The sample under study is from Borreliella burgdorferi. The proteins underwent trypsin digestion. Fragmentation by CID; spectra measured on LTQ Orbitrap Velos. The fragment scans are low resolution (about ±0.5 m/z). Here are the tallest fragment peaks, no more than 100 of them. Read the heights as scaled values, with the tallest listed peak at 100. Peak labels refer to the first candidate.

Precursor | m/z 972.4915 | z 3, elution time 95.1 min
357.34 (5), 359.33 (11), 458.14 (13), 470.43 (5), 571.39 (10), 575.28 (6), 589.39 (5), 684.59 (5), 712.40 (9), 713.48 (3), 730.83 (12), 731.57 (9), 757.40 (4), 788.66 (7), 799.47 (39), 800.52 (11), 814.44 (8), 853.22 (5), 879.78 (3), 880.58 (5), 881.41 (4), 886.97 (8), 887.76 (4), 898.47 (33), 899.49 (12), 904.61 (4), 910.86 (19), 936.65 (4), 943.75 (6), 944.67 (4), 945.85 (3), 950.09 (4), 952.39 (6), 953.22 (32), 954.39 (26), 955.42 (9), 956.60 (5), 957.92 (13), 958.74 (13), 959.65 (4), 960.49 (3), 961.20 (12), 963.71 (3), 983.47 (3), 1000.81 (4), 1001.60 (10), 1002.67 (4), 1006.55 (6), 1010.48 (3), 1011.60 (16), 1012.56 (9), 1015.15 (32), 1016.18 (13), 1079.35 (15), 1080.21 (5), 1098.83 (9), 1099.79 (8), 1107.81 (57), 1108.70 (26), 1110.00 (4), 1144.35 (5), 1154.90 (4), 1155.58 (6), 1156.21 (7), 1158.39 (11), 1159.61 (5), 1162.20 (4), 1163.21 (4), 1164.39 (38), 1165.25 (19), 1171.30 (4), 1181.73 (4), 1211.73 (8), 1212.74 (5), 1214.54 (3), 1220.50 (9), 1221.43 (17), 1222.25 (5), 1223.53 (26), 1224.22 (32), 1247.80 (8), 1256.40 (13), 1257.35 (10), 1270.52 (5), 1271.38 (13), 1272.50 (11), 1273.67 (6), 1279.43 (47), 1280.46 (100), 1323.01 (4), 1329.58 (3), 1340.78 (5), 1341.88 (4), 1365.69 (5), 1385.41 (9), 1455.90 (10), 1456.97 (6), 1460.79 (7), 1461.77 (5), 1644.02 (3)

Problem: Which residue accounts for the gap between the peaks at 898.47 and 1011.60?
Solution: The two peaks differ by 113.13; this matches leucine or isoleucine (L/I), residue mass 113.08.

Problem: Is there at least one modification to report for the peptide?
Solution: Nope.

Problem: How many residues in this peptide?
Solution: A total of 27 residues.

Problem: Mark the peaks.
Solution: 359.33 -> y3+, 575.28 -> y5+, 712.40 -> y6+, 799.47 -> y7+, 898.47 -> y8+, 1011.60 -> y9+, 1460.79 -> y13+, 730.83 -> y13++, 788.66 -> y14++, 957.92 -> y17++, 1015.15 -> y18++, 1079.35 -> y19++, 1107.81 -> y20++, 1164.39 -> y21++, 1220.50 -> y22++, 1256.40 -> y23++, 886.97 -> y24+++, 910.86 -> y25+++, 589.39 -> b6+, 1001.60 -> b10+, 1211.73 -> b12+, 1340.78 -> b13+, 1455.90 -> b14+, 1644.02 -> b16+, 879.78 -> b17++, 953.22 -> b18++, 1171.30 -> b22++, 1279.43 -> b24++, 880.58 -> y8-H2O+, 571.39 -> b6-H2O+, 1098.83 -> b11+ or y20-H2O++, 713.48 -> y6+ isotope, 800.52 -> y7+ isotope, 899.49 -> y8+ isotope, 1002.67 -> b10+ isotope, 1012.56 -> y9+ isotope, 1212.74 -> b12+ isotope, 1341.88 -> b13+ isotope, 1456.97 -> b14+ isotope, 1461.77 -> y13+ isotope

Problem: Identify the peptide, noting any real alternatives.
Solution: SVAFAIIGKNPIEDGMNFIVSHTDSPR
Match confidence: 99%

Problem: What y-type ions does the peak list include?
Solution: y3, y5, y6, y7, y8, y9, y13, y14, y17, y18, y19, y20, y21, y22, y23, y24 and y25.

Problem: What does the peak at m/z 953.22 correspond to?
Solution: At m/z 953.22 the ion is b18++, which denotes the first 18 residues (SVAFAIIGKNPIEDGMNF), charge 2+.